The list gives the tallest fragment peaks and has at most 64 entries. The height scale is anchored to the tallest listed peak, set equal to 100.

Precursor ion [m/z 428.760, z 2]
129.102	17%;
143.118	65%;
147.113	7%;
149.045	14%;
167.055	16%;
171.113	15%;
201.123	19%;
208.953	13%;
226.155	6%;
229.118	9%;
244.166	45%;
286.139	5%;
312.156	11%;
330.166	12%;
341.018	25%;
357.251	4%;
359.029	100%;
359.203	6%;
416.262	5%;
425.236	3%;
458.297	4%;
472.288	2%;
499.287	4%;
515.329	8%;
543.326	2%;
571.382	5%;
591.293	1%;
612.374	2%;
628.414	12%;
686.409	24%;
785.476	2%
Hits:
* AVDLTLPK | confident
Modified residues: none
Explained intensity: 48%
Organism: Homo sapiens
Observed mass: 855.505 Da
Cleavage: one end was not made by the enzyme
Ions assigned: {"129.102": "y1-H2O", "143.118": "a2", "147.113": "y1", "171.113": "b2", "226.155": "y2-H2O", "244.166": "y2", "286.139": "b3", "312.156": "internal-DLT-H2O", "330.166": "internal-DLT", "357.251": "y3", "458.297": "y4", "571.382": "y5", "686.409": "y6", "785.476": "y7"}

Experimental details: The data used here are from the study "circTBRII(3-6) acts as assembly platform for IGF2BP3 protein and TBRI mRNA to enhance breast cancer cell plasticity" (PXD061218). The sample material stems from Homo sapiens. The protease here was trypsin. The peptide ions were fragmented by HCD; the mass spectrometer was Orbitrap Exploris 480.